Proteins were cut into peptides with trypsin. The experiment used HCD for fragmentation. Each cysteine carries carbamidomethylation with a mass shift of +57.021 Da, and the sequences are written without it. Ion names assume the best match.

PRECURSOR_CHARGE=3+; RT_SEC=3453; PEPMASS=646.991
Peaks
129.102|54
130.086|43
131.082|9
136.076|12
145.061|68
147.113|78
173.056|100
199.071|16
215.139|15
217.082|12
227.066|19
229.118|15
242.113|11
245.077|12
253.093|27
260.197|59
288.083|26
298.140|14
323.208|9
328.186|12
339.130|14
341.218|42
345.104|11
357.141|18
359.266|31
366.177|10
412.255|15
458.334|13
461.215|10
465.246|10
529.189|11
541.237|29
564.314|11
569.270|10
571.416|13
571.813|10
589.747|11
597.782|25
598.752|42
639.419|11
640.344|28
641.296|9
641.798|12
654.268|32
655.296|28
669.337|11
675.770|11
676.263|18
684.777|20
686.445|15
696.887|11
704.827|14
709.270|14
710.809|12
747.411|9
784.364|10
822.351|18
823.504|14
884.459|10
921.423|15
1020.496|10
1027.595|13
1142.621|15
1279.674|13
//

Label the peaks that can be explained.
147.113 y1
260.197 y2
359.266 y3
458.334 y4
571.416 y5
686.445 y6
823.504 y7
412.255 y7++
1027.595 y9
1142.621 y10
571.813 y10++
1279.674 y11
640.344 y11++
696.887 y12++
747.411 y13++
173.056 b1
288.083 b2
345.104 b3
684.777 b12++
129.102 y1-H2O
130.086 y1-NH3
529.189 b5-H2O
675.770 b12-H2O++
145.061 a1
215.139 internal TL
229.118 internal DL
253.093 internal HD
328.186 internal DLV
366.177 internal LHD
465.246 internal HDLV

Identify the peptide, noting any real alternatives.
[Carbamyl]-EDGTTLHDGFHDLVVLK
Confidence: almost certain

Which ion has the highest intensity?
m/z 173.056 is b1: the first residue (E), charge 1+.

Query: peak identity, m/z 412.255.
The peak at m/z 412.255 belongs to y7++, i.e. the last 7 residues (HDLVVLK), charge 2+.

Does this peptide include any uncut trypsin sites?
It has none.

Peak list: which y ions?
y1, y2, y3, y4, y5, y6, y7, y9, y10, y11, y12 and y13.